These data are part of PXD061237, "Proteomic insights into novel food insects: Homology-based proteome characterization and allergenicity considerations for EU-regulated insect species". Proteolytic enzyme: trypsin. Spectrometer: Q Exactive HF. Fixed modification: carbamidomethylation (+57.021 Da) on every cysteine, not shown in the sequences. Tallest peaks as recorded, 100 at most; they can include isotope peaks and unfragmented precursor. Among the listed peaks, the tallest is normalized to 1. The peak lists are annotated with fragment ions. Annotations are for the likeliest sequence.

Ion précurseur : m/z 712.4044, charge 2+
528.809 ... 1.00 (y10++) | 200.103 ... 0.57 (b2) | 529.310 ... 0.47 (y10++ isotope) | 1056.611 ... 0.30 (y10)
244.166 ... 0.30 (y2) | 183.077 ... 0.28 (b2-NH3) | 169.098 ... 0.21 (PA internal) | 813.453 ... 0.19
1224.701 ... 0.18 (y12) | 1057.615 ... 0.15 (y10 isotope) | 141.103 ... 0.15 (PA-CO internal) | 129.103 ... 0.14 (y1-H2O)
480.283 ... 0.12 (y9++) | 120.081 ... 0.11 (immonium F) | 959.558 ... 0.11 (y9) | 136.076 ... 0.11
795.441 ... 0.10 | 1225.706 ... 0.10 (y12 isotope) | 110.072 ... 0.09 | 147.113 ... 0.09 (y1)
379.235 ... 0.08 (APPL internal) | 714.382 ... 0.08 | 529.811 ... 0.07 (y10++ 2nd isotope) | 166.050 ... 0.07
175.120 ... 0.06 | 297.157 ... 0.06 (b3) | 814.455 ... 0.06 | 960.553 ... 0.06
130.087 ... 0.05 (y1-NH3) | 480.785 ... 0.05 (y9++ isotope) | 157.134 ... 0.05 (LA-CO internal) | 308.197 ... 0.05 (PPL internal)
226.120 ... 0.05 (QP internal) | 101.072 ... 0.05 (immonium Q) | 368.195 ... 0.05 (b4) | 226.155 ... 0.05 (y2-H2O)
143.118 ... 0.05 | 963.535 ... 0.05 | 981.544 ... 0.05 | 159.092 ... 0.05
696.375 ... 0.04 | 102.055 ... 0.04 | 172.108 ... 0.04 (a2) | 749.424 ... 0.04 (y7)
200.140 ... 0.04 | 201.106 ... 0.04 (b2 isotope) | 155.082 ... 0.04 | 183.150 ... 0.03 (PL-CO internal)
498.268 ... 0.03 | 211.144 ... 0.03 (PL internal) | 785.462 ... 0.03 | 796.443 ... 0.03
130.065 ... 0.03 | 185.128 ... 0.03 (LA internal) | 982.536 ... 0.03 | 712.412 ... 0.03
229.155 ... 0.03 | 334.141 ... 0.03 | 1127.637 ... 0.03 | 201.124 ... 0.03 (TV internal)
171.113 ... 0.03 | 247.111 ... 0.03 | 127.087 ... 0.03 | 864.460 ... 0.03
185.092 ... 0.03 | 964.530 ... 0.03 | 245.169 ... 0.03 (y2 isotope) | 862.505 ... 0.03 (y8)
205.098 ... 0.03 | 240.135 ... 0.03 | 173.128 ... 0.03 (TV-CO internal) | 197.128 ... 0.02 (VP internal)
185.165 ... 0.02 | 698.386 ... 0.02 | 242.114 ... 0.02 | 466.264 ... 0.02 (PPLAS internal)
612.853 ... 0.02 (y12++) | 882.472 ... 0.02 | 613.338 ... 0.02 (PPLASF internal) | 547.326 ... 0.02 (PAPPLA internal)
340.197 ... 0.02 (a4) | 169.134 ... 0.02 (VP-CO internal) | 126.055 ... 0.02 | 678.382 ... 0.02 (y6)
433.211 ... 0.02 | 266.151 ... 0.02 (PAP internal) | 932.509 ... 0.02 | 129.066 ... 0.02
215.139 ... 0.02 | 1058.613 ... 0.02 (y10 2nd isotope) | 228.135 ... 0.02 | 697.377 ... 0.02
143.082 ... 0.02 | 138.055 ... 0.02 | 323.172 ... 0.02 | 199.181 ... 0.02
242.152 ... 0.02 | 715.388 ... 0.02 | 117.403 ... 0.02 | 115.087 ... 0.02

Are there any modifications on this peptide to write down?
No.

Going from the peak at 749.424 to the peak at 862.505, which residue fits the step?
The residue matching the gap of 113.081 is leucine or isoleucine (L/I), residue mass 113.084.

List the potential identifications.
AQPAPPLASFTVPK
Assignment confidence: secure, 99%
Other contenders: n/a